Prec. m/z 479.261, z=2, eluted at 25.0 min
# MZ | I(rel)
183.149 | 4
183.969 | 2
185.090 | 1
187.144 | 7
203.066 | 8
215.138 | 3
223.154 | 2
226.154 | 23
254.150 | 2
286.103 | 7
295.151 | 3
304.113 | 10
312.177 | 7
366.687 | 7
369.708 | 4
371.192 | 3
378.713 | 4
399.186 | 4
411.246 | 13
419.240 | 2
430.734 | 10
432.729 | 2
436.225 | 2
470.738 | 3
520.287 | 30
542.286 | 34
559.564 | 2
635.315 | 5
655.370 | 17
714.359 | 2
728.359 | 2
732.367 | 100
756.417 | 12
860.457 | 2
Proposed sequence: PKPDTPFR
Est. probability: 99%
Modified residues: none; Theoretical neutral mass: 956.5080 Da; Matched intensity: 53%; Bond coverage: 5 of 7; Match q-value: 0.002; Protein: V-type proton ATPase subunit a (CTHT_0006730, G0RYH7); Observed mass: 956.507 Da
Identified fragments: b2 226.154, y6++ 366.687, y3 419.240, y7++ 430.734, y4 520.287, y5 635.315, y6-H2O 714.359, y6 732.367, y7 860.457

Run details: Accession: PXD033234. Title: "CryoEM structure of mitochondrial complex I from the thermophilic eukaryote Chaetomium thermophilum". Sampled organism(s): Thermochaetoides thermophila. Recorded for this sample: material: purified mitochondrial complex I. The protease used was trypsin. These are HCD spectra acquired on Orbitrap Fusion Lumos.